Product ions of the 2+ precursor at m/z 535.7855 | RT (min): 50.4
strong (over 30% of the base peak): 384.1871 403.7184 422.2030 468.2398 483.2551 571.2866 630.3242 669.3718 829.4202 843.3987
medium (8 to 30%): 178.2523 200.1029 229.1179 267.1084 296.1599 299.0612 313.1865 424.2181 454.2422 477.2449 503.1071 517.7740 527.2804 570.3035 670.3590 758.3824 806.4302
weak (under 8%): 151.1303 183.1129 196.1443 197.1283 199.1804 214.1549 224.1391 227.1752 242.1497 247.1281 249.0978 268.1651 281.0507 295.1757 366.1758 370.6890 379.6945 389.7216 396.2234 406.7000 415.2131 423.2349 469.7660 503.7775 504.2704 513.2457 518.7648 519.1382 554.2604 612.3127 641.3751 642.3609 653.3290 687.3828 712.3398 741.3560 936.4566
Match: QLAQFVHEV
Probability correct: 99%
Other candidates: n/a
Modifications: none
Molecular formula: C49H75N13O14
Monoisotopic mass: 1069.5556 Da
Explained intensity: 71%
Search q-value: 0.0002
Measured neutral mass: 1069.556 Da
Residues whose order the peaks leave open: Q1-L2
Assignments: 200.10 = internal-AQ | 214.15 = a2 | 224.14 = b2-H2O | 229.12 = y2-H2O | 242.15 = b2 | 247.13 = y2 | 249.10 = internal-HE-H2O | 267.11 = internal-HE | 295.18 = b3-H2O | 296.16 = b3-NH3 | 313.19 = b3 | 366.18 = y3-H2O | 370.69 = y6-H2O 2+ | 379.69 = y6 2+ | 384.19 = y3 | 403.72 = b7-H2O 2+ | 406.70 = y7-NH3 2+ | 415.21 = y7 2+ | 423.23 = b4-H2O | 424.22 = b4-NH3 | 468.24 = b8-H2O 2+ | 477.24 = b8 2+ | 483.26 = y4 | 513.25 = internal-FVHE | 570.30 = b5-H2O | 571.29 = b5-NH3 | 612.31 = y5-H2O | 630.32 = y5 | 669.37 = b6-H2O | 670.36 = b6-NH3 | 687.38 = b6 | 741.36 = y6-NH3 | 758.38 = y6 | 806.43 = b7-H2O | 829.42 = y7 | 936.46 = b8-NH3

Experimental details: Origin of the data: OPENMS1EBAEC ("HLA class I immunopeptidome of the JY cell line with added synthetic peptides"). Species sampled: Homo sapiens. Sample conditions: strain: JY cell line. The analysis was done without digesting the sample with a protease. Acquired with CID fragmentation.